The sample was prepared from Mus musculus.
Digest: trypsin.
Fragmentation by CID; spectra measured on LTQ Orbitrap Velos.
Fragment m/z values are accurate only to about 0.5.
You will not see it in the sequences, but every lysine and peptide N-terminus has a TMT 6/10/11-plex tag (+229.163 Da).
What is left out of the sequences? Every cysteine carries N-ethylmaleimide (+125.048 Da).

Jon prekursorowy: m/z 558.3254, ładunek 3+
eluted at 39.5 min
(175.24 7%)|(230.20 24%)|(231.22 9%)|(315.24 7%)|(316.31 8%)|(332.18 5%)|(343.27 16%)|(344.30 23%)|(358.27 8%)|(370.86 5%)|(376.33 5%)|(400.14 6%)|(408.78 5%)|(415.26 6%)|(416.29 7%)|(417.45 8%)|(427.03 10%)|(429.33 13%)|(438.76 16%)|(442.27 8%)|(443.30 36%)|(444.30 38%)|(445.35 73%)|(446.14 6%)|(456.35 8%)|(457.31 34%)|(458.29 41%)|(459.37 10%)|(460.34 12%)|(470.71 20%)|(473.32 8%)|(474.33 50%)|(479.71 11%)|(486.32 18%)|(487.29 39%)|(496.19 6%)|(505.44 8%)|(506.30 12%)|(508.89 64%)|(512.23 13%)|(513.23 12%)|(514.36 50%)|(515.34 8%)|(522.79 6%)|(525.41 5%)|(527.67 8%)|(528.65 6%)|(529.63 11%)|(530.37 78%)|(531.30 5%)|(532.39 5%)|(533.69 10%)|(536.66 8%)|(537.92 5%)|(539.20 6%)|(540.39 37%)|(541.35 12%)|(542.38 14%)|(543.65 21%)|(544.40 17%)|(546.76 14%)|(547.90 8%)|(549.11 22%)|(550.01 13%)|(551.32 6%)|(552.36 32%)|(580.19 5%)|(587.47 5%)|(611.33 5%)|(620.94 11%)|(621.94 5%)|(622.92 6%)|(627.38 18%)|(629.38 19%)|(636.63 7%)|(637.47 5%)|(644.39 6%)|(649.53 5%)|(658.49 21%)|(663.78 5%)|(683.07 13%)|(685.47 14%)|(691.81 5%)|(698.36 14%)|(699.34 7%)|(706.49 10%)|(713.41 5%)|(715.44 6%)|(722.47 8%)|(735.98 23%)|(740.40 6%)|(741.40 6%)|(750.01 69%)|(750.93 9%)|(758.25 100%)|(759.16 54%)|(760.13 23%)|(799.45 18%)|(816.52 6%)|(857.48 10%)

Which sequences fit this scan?
QALSEVTAALRER [99%]

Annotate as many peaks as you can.
175.24  y(1)
408.78  y(7)^2
429.33  b(2) or b(6)^2
442.27  y(3)-18
458.29  y(8)^2
460.34  y(3)
479.71  b(7)^2
514.36  a(3)
522.79  y(9)^2
542.38  b(3)
552.36  parent-18^3
611.33  b(4)-18
622.92  y(11)^2
627.38  y(5)-17
629.38  b(4)
644.39  y(5)
658.49  y(12)^2
685.47  b(11)^2
715.44  y(6)
740.40  b(5)-18
750.01  b(12)^2
758.25  b(5)
759.16  b(5) isotope
816.52  y(7)
857.48  b(6)

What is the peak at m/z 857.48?
For m/z 857.48, the assignment is b(6): the first 6 residues (QALSEV), charge 1+.

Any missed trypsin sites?
Number missed: 1, directly after R11.

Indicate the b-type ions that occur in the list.
b3, b4, b5, b6, b7, b11 and b12.

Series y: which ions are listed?
y1, y3, y5, y6, y7, y8, y9, y11 and y12.